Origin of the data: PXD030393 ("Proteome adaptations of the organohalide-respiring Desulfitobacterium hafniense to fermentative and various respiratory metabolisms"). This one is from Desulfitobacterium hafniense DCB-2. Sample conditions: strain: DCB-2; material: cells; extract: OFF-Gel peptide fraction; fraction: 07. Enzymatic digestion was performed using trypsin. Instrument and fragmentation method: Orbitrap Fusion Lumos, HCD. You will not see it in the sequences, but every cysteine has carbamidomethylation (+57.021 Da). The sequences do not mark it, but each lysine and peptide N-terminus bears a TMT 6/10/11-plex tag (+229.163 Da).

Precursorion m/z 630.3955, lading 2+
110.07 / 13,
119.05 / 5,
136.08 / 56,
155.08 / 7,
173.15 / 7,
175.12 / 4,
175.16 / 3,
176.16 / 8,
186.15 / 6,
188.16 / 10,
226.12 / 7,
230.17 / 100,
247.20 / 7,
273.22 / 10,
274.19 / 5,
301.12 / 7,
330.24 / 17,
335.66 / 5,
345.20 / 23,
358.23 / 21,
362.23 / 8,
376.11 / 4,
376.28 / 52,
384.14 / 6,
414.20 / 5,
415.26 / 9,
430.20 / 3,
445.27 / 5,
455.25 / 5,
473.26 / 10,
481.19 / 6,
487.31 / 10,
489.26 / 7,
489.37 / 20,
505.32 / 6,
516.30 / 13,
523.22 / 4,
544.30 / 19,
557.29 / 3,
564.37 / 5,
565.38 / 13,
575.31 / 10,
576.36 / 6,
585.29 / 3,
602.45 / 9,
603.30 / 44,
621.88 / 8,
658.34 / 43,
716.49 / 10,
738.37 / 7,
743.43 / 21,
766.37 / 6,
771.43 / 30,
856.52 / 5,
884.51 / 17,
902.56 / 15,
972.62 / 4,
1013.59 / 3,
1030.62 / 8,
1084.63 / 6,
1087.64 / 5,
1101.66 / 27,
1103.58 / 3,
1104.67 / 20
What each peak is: 376.28 y(1); 489.37 y(2); 602.45 y(3); 716.49 y(4); 902.56 y(6); 358.23 b(1); 415.26 b(2); 544.30 b(3); 658.34 b(4); 771.43 b(5); 884.51 b(6); 330.24 a(1); 516.30 a(3); 743.43 a(5); 856.52 a(6); 621.88 p-17^2; 301.12 internal GEN; 414.20 internal GENL; 230.17 cleaved tag
Likeliest peptide: QGENLLK
Match confidence: moderate
Runners-up: QGENLIK (very weak)
I/L variants: identical fragment masses.